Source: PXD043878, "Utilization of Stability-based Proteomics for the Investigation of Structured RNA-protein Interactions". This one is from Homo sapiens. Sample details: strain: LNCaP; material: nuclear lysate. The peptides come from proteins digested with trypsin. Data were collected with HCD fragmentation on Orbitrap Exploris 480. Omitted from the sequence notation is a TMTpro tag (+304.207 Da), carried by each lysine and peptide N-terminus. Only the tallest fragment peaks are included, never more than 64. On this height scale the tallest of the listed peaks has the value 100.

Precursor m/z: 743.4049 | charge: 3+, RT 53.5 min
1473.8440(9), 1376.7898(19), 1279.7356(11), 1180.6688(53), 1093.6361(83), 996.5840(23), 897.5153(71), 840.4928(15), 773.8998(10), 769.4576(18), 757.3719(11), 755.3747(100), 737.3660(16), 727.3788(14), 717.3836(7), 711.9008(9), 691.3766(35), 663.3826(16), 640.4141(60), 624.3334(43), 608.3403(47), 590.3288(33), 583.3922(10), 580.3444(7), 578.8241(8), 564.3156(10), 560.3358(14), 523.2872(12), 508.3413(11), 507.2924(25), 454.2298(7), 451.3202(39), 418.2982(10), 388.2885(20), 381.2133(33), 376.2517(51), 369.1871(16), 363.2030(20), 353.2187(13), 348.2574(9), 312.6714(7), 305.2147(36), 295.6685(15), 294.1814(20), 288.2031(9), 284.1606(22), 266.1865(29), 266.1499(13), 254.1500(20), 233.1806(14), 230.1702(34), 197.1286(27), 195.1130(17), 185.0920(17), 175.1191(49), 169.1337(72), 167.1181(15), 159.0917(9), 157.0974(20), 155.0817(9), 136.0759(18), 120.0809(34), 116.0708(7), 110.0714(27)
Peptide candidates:
#1 AMTM[Oxidation]PPVSPVGAEGPVVLR	85%
#2 AM[Oxidation]TMPPVSPVGAEGPVVLR	10%
The peaks do not settle the modification site.
Modifications: oxidation on M4
Chemical formula: C92[13C]7H167N23[15N]2O28S2
Calculated mass: 2227.2029 Da
Precursor mass error: -4.5 ppm
Bond coverage: 16 of 18
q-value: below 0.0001
Precursor neutral mass: 2227.193 Da
Order not fixed by the main ion series: P15-V17
Ions assigned (top candidate):
- 155.0817: GP internal
- 157.0974: VG internal
- 167.1181: PP-28 internal
- 169.1337: PV-28 internal
- 175.1191: y1
- 185.0920: SP internal
- 195.1130: PP internal
- 197.1286: PV internal
- 254.1500: PVG internal
- 266.1499: PVS-18 internal
- 284.1606: PVS internal
- 288.2031: y2
- 294.1814: PPV internal
- 305.2147: tag ion
- 348.2574: a1
- 353.2187: GPVV internal
- 376.2517: b1
- 381.2133: PPVS internal
- 454.2298: PVGAE internal
- 507.2924: b2
- 580.3444: a3
- 583.3922: y5
- 590.3288: b3-18
- 608.3403: b3
- 640.4141: y6
- 691.3766: b4-64
- 727.3788: a4
- 737.3660: b4-18
- 755.3747: b4
- 769.4576: y7
- 840.4928: y8
- 897.5153: y9
- 996.5840: y10
- 1093.6361: y11
- 1180.6688: y12
- 1279.7356: y13
- 1376.7898: y14
- 1473.8440: y15